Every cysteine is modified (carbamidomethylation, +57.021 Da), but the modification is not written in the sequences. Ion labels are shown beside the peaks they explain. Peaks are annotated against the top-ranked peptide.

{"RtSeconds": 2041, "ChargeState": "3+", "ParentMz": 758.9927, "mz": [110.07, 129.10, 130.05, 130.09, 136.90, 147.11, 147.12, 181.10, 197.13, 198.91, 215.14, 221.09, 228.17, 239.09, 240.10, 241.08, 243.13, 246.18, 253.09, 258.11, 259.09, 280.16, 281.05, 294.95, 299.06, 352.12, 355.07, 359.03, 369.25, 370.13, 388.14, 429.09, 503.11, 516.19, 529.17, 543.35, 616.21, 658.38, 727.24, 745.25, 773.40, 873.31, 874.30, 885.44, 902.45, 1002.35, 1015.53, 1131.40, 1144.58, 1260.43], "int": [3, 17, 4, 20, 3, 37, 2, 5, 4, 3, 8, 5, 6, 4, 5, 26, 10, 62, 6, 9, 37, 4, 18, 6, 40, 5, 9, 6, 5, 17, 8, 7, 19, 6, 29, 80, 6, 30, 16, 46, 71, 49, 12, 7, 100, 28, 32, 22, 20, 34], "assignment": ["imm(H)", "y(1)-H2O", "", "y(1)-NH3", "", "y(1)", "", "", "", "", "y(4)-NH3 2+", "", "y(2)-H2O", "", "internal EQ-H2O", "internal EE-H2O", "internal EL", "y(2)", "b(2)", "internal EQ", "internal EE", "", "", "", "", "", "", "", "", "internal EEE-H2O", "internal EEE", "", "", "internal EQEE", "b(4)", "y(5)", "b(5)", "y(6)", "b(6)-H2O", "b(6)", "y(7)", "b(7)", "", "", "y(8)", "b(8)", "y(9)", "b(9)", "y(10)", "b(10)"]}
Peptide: HDEM[Oxidation]SEQEEELEDDPTVVK
P(correct): 99%
Chemical formula: C92H143N23O42S
Theoretical neutral mass: 2273.9482 Da
Bonds covered: 14 of 18
Source protein: Mitochondrial transcription rescue factor 1 (MTRES1, Q9P0P8)
Position in protein: 112-130
Species: Homo sapiens
Residues whose order the peaks leave open: H1-D2, E3-M4, P15-V17

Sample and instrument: The sample was sourced from Homo sapiens. MS2 fragmentation method: HCD.